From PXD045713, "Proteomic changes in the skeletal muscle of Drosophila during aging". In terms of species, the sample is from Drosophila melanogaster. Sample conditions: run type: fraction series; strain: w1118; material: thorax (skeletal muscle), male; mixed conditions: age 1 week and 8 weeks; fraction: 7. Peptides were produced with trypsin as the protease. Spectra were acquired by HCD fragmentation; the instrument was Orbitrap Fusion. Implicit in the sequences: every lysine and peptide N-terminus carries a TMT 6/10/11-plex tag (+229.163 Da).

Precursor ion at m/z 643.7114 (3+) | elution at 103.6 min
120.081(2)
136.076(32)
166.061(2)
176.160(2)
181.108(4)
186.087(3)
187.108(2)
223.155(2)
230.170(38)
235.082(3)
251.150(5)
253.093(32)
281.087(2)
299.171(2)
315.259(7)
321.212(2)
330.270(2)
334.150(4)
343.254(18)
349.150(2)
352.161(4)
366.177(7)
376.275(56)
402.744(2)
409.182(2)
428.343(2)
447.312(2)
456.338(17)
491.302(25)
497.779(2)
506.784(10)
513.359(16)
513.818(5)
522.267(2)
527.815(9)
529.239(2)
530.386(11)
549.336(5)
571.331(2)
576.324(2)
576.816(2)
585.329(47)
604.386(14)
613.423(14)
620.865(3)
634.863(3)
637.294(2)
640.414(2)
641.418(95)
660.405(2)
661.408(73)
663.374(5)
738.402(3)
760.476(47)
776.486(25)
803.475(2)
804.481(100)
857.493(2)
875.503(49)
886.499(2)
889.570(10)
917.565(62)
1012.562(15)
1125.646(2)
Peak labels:
y1	376.275
y2	491.302
y3	604.386
y4	661.408
y5	760.476
y6	875.503
y7	1012.562
y7(2+)	506.784
y8	1125.646
b1	343.254
b2	456.338
b3	513.359
b4	641.418
b5	804.481
b6	917.565
b7(2+)	527.815
b8(2+)	585.329
b9(2+)	634.863
b10(2+)	663.374
y6-H2O	857.493
y7-H2O(2+)	497.779
b8-H2O(2+)	576.324
b8-NH3(2+)	576.816
a1	315.259
a2	428.343
a4	613.423
a5	776.486
a6	889.570
internal GQ	186.087
internal LH-CO	223.155
internal LH	251.150
internal HD	253.093
internal IGQ	299.171
internal GQY	349.150
internal HDV	352.161
internal LHD	366.177
internal HDVG	409.182
internal YLHD	529.239
imm. Y	136.076
whole tag	230.170
Peptide call: LIGQYLHDVGLDK
Match confidence: very high, 99%
Modifications: only the fixed ones | Elemental formula: C83[13C]8H147N19[15N]2O24 | Precursor mass error: -0.7 ppm | Matched intensity: 92% | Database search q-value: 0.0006 | Observed mass: 1928.112 Da | Residues whose order the peaks leave open: none